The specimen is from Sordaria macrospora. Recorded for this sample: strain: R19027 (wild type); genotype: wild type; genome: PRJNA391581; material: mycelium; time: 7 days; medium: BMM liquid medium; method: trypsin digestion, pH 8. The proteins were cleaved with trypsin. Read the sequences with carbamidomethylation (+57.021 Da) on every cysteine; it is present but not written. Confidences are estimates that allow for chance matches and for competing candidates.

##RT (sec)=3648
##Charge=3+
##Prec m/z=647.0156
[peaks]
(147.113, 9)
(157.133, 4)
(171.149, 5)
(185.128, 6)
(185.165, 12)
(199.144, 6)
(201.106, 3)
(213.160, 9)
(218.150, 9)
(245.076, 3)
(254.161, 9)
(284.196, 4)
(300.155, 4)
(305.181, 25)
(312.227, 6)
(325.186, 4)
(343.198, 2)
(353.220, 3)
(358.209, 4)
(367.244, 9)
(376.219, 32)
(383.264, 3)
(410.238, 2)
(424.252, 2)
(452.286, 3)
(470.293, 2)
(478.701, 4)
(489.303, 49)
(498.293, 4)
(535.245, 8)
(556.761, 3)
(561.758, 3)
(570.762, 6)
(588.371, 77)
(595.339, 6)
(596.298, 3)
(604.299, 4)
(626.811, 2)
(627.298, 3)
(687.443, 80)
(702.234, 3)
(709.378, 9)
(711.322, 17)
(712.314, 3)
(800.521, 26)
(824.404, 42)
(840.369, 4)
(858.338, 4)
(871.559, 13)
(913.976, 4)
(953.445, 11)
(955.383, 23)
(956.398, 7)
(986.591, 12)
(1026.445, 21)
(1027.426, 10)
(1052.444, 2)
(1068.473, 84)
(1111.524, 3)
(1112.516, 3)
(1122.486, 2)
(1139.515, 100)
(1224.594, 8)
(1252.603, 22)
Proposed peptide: LPRPMNDEDALVVIASAK (99%)
Precursor error: +0.3 ppm; Bonds covered: 14 of 17; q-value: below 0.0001
Identified fragments:
y1	147.113
y2	218.150
y3	305.181
y4	376.219
y5	489.303
y6	588.371
y7	687.443
y8	800.521
y9	871.559
y10	986.591
b3	367.244
b5	595.339
b6	709.378
b7	824.404
b8	953.445
b9	1068.473
b10	1139.515
b11	1252.603
b11²⁺	626.811
y4-H2O	358.209
b10-NH3	1122.486
a10	1111.524
internal AL-CO	157.133
internal VV-CO	171.149
internal AL	185.128
internal LV-CO	185.165
internal VV	199.144
internal LV	213.160
internal DE	245.076
internal PR	254.161
internal ALV	284.196
internal DAL	300.155
internal LVV	312.227
internal IASA	343.198
internal ALVV	383.264
internal PRPMN	596.298
internal PMNDED	702.234
internal PRPMND	711.322